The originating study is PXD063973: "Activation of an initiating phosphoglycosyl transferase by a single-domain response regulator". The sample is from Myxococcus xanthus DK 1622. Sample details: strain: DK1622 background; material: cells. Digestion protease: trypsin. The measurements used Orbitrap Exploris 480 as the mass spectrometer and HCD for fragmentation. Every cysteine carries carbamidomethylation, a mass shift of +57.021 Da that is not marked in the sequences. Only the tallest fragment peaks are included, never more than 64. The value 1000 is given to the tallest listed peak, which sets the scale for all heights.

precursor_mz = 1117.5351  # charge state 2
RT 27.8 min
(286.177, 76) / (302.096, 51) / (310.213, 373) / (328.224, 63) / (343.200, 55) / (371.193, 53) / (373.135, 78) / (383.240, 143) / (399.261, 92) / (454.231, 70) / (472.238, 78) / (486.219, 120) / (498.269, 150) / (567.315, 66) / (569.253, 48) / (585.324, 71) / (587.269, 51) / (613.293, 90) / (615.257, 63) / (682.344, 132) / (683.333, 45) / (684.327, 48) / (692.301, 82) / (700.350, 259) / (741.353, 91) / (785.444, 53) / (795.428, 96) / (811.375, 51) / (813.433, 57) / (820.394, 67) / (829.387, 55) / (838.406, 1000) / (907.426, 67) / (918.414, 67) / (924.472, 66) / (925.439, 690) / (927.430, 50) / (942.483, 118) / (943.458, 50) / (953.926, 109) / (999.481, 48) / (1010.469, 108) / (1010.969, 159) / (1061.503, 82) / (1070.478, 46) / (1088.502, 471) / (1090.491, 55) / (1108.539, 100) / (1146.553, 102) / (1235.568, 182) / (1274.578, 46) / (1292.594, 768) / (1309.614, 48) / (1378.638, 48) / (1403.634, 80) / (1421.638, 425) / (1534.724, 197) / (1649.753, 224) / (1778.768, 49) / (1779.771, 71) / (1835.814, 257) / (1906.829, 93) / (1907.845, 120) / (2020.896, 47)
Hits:
1. ITLAGEDLEGFYSPGADDHVK (confidence 0.99)
Elemental formula: C99H148N24O35
Mass error: +0.8 ppm
Explained intensity: 89%
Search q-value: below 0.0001
Source protein: Iron-chelator utilization protein (MXAN_3639, Q1D697)
Residues: 36-56
Observed mass: 2233.056 Da
Order not fixed by the main ion series: I1-T2, H19-K21
Identified fragments: y8+ at 838.406 | y12+ at 1292.594 | y9+ at 925.439 | y10+ at 1088.502 | y13+ at 1421.638 | b3-H2O+ at 310.213 | b7+ at 700.350 | y17+ at 1835.814 | y15+ at 1649.753 | y14+ at 1534.724 | y11+ at 1235.568 | y19++ M+1 at 1010.969 | y4+ at 498.269 | y3+ at 383.240 | b7-H2O+ at 682.344 | y18+ M+1 at 1907.845 | b9+ at 942.483 | y18++ at 953.926 | y19++ at 1010.469 | b11+ at 1146.553 | parent-H2O++ at 1108.539 | b8-H2O+ at 795.428 | y18+ at 1906.829 | b4+ at 399.261 | y7+ at 741.353 | y5+ at 613.293 | y13-H2O+ at 1403.634 | internal AGED at 373.135 | internal TLA at 286.177 | y16+ M+1 at 1779.771 | b6+ at 585.324 | y17++ at 918.414 | y9-H2O+ at 907.426 | y8-H2O+ at 820.394 | b9-H2O+ at 924.472 | b6-H2O+ at 567.315 | b3+ at 328.224 | b8+ at 813.433 | internal TLAG at 343.200 | internal LAGE at 371.193 | a8+ at 785.444 | internal GED at 302.096 | y16+ at 1778.768 | b12+ at 1309.614 | b13-H2O+ at 1378.638 | y6+ at 684.327 | y10-H2O+ at 1070.478 | y12-H2O+ at 1274.578